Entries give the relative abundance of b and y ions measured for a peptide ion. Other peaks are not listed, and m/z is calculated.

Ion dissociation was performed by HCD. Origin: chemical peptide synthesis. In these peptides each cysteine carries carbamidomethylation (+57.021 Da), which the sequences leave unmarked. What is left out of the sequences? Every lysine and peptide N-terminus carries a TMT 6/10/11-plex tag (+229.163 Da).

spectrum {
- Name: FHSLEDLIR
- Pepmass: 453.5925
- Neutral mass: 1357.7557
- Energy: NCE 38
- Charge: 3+
175.119 75.0% <y1>; 257.652 61.0% <b2^2+>; 288.203 9.0% <y2>; 301.168 40.0% <b3^2+>; 377.239 100.0% <b1>;
401.287 48.0% <y3>; 479.745 9.0% <b6^2+>; 514.298 46.0% <b2>; 516.314 34.0% <y4>; 601.330 21.0% <b3>;
645.357 59.0% <y5>; 758.441 21.0% <y6>; 845.473 13.0% <y7>
}

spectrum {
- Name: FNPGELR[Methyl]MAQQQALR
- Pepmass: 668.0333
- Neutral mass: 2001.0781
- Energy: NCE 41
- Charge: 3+
175.119 100.0% <y1>; 288.203 10.0% <y2>; 359.240 5.0% <y3>; 377.239 33.0% <b1>; 487.299 9.0% <y4>;
491.282 77.0% <b2>; 529.303 11.0% <b7^2+>; 558.309 5.0% <y9^2+>; 588.334 4.0% <b3>; 594.823 3.0% <b8^2+>;
614.851 58.0% <y10^2+>; 615.357 40.0% <y5>; 630.342 9.0% <b9^2+>; 645.356 21.0% <b4>; 679.372 4.0% <y11^2+>;
694.371 18.0% <b10^2+>; 707.883 4.0% <y12^2+>; 743.416 21.0% <y6>; 756.409 34.0% <y13^2+>; 758.401 19.0% <b11^2+>;
774.398 59.0% <b5>; 813.431 16.0% <y14^2+>; 814.453 26.0% <y7>; 822.430 21.0% <b12^2+>; 857.948 12.0% <b13^2+>;
887.482 22.0% <b6>; 914.490 12.0% <b14^2+>; 945.493 24.0% <y8>
}

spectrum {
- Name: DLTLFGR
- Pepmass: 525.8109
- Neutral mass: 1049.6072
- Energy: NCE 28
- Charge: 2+
175.119 87.0% <y1>; 232.140 13.0% <y2>; 345.197 99.0% <b1>; 379.209 12.0% <y3>; 458.281 27.0% <b2>;
492.293 13.0% <y4>; 559.329 59.0% <b3>; 593.341 25.0% <y5>; 672.413 100.0% <b4>; 706.425 72.0% <y6>;
819.481 64.0% <b5>; 876.503 52.0% <b6>
}

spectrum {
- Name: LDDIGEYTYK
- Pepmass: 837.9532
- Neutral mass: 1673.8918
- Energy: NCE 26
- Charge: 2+
343.254 21.0% <b1>; 376.276 27.0% <y1>; 458.281 42.0% <b2>; 539.339 17.0% <y2>; 573.308 100.0% <b3>;
640.387 16.0% <y3>; 686.392 22.0% <b4>; 743.414 7.0% <b5>; 803.450 26.0% <y4>; 872.456 23.0% <b6>;
932.493 6.0% <y5>; 989.514 33.0% <y6>; 1035.520 11.0% <b7>; 1102.598 57.0% <y7>; 1136.567 8.0% <b8>;
1217.625 26.0% <y8>; 1299.631 8.0% <b9>; 1332.652 16.0% <y9>
}

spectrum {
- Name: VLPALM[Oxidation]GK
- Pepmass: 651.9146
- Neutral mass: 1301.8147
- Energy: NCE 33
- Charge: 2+
329.239 70.0% <b1>; 347.212 1.0% <y4^2+>; 376.276 9.0% <y1>; 431.257 10.0% <y6^2+>; 433.297 11.0% <y2>;
442.323 100.0% <b2>; 487.799 5.0% <y7^2+>; 539.375 2.0% <b3>; 580.333 7.0% <y3>; 610.413 7.0% <b4>;
693.417 3.0% <y4>; 723.497 7.0% <b5>; 764.454 3.0% <y5>; 861.507 39.0% <y6>; 870.532 2.0% <b6>;
974.591 11.0% <y7>
}

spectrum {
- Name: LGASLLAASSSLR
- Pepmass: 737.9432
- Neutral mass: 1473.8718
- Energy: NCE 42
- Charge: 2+
175.119 100.0% <y1>; 288.203 15.0% <y2>; 343.254 49.0% <b1>; 375.235 10.0% <y3>; 400.276 37.0% <b2>;
462.267 8.0% <y4>; 471.313 26.0% <b3>; 549.299 7.0% <y5>; 558.345 42.0% <b4>; 620.336 9.0% <y6>;
671.429 55.0% <b5>; 691.373 12.0% <y7>; 784.513 33.0% <b6>; 804.457 10.0% <y8>; 855.550 21.0% <b7>;
917.541 6.0% <y9>; 926.587 9.0% <b8>; 1004.573 10.0% <y10>; 1013.619 4.0% <b9>; 1075.611 5.0% <y11>;
1132.632 27.0% <y12>; 1300.767 5.0% <b12>
}

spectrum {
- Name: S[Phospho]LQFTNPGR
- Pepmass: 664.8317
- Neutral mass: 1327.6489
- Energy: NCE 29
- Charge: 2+
175.119 61.0% <y1>; 232.140 6.0% <y2>; 329.193 100.0% <y3>; 397.169 68.0% <b1>; 443.236 29.0% <y4>;
510.253 5.0% <b2>; 544.284 29.0% <y5>; 638.311 32.0% <b3>; 691.352 43.0% <y6>; 785.380 12.0% <b4>;
819.411 23.0% <y7>; 932.495 32.0% <y8>; 1000.470 15.0% <b6>; 1154.544 4.0% <b8>
}